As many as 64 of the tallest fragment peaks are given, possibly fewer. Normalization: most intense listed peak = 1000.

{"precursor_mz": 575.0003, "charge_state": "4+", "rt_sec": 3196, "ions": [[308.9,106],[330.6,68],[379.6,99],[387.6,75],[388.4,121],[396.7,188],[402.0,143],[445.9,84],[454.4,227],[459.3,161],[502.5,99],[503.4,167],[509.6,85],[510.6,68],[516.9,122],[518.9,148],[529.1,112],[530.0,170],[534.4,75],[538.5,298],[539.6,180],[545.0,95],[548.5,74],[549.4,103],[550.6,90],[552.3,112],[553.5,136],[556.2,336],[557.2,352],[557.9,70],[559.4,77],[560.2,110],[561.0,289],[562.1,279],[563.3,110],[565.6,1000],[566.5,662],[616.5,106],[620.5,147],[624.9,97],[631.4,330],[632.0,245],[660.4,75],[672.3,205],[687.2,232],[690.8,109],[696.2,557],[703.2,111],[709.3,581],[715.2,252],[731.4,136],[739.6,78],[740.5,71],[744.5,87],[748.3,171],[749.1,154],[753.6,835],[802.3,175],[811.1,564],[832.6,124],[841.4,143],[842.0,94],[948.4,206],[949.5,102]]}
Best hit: GPEHQQDDEDNDDADIDLKK
Estimated probability: 99%
PTMs: none
Calculated mass: 2295.9727 Da
Intensity explained: 34%
Cleavages seen: 11 of 19
Protein: Centromere-binding protein 1 (CBF1, P17106)
Protein positions: 178-197
Precursor neutral mass: 2295.972 Da
Order not fixed by the main ion series: G1-Q5, D10-D12, L18-K20
Annotated peaks: y(5)^2 308.9, y(3) 388.4, b(7)^2 396.7, b(8)^2 454.4, y(4) 503.4, b(9)^2 518.9, b(5) 549.4, y(5) 616.5, y(11)^2 631.4, b(6)-NH3 660.4, b(12)^2 690.8, y(12)^2 696.2, y(6) 731.4, b(13)^2 748.3, y(13)^2 753.6, y(7) 802.3, y(14)^2 811.1, b(15)^2 841.4

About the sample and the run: The sample was taken from Saccharomyces cerevisiae. The sample: material: daughter cells; treatment: alpha-factor synchronization; time: one cell cycle after G1 release; fraction: fraction 2. Digestion protease: trypsin. The instrument in this experiment was LTQ Orbitrap. MS2 resolution: low (0.5 m/z tolerance).